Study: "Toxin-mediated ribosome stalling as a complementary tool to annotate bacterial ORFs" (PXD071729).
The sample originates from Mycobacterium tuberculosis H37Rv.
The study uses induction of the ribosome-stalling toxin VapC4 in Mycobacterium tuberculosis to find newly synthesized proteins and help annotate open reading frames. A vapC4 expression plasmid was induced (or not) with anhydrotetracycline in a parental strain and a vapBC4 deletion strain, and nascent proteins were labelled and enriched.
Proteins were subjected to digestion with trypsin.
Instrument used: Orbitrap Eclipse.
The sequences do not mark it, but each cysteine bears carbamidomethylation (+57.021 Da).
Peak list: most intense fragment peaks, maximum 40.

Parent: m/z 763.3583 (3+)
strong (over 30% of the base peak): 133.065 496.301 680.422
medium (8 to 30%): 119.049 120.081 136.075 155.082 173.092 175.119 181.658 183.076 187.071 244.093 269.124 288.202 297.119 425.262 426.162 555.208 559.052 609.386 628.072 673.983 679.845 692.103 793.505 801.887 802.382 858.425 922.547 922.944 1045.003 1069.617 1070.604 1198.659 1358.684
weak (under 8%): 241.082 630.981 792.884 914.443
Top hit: EAGGEELDECEFELALAHLR
How sure: 99%
Alternatives: none close
Mass error: +4.5 ppm | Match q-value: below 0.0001
Ions assigned: F immonium (120.081); a2 (173.092); y1 (175.119); b2-18 (183.076); int GE (187.071); int GGE (244.093); y2 (288.202); b4-18 (297.119); y3 (425.262); b5-18 (426.162); y4 (496.301); b6-18 (555.208); y5 (609.386); y11^2 (679.845); y6 (680.422); y13-18^2 (792.884); y7 (793.505); y13^2 (801.887); y13^2 13C (802.382); y14^2 (858.425); y15-17^2 (914.443); y8 (922.547); y15^2 (922.944); y9 (1069.617); y10 (1198.659); y11 (1358.684)